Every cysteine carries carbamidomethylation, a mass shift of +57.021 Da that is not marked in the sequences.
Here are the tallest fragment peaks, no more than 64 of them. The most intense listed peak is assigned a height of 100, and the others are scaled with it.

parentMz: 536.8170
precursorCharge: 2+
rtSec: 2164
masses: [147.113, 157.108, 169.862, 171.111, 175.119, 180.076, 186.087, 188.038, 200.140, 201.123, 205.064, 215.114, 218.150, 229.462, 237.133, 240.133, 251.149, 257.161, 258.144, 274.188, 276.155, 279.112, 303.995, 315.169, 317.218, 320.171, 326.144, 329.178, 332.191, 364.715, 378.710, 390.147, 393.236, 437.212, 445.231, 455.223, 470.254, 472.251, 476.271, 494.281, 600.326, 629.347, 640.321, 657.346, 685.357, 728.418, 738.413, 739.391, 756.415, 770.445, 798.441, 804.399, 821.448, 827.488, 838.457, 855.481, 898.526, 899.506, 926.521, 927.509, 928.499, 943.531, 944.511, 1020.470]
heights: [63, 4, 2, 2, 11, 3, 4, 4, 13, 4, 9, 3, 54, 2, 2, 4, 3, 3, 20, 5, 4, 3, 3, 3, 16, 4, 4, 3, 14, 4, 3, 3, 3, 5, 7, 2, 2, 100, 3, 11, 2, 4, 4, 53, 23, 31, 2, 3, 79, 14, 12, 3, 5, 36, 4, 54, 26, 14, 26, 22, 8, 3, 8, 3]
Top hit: RHVTYVVAK
How sure: secure
Close rivals: n/a
Modifications: none | Theoretical neutral mass: 1071.6189 Da | Error: +0.5 ppm | Matched intensity: 63% | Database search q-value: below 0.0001 | Protein: pre-rRNA 2'-O-ribose RNA methyltransferase FTSJ3 (FTSJ3, Q8IY81) | Protein positions: 796-804 | Protein's organism: Homo sapiens | Neutral mass: 1071.619 Da
Fragment matches: y(1)+ = 147.113 | int(VA) = 171.111 | y(2)-H2O+ = 200.140 | y(2)-NH3+ = 201.123 | y(2)+ = 218.150 | int(HV) = 237.133 | b(2)-H2O+ = 276.155 | y(3)+ = 317.218 | b(5)-H2O++ = 320.171 | b(5)++ = 329.178 | y(6)-NH3++ = 332.191 | b(6)++ = 378.710 | b(3)+ = 393.236 | b(4)-H2O+ = 476.271 | b(4)+ = 494.281 | a(5)+ = 629.347 | b(5)-NH3+ = 640.321 | b(5)+ = 657.346 | a(6)+ = 728.418 | b(6)-NH3+ = 739.391 | b(6)+ = 756.415 | a(7)+ = 827.488 | b(7)-NH3+ = 838.457 | b(7)+ = 855.481 | a(8)+ = 898.526 | y(8)-NH3+ = 899.506 | b(8)+ = 926.521

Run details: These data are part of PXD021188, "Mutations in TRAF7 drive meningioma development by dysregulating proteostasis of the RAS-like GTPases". This one is from Homo sapiens. Tryptic digests of meningeal cells; about 3 µg peptides on an Ultimate 3000 RSLCnano with in-house C18 column and 140 min gradient, coupled to a Q Exactive HF; data-dependent top-16 acquisition, positive mode, HCD. Recorded for this sample: material: primary meningeal cells; extract: tryptic digest, total proteome. The proteins underwent trypsin digestion. Instrument used: Q Exactive HF.